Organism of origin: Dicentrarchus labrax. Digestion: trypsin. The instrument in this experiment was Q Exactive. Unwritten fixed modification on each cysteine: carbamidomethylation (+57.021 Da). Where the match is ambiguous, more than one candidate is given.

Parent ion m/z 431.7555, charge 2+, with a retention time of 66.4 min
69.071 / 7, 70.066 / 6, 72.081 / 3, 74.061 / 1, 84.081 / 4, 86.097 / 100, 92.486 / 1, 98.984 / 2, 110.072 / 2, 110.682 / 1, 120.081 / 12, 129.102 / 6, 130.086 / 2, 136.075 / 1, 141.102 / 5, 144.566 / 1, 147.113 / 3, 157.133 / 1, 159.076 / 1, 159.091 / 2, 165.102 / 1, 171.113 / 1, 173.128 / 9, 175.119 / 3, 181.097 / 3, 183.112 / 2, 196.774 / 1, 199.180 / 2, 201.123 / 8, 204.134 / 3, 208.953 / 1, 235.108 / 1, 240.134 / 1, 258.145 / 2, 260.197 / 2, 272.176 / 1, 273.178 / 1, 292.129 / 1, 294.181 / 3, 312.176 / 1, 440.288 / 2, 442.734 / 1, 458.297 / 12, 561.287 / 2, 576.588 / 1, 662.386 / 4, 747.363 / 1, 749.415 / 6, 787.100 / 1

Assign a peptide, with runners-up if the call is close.
- ISGFPTLK	high

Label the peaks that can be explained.
| m/z | ion |
|---|---|
| 86.10 | imm. L/I |
| 458.30 | y4 |
| 120.08 | imm. F |
| 173.13 | a2 |
| 201.12 | b2 |
| 749.42 | y7 |
| 70.07 | imm. P |
| 129.10 | y1-18 |
| 662.39 | y6 |
| 84.08 | imm. K-17 |
| 147.11 | y1 |
| 294.18 | y5-18(2+) |
| 130.09 | y1-17 |
| 260.20 | y2 |
| 440.29 | y4-18 |
| 258.15 | b3 |
| 183.11 | b2-18 |
| 240.13 | b3-18 |
| 292.13 | internal-SGF |
| 74.06 | imm. T |

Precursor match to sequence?
The deviation from the calculated m/z of 431.7553 is +0.5 ppm.

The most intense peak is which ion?
m/z 86.097: imm. L/I, the immonium ion of leucine or isoleucine.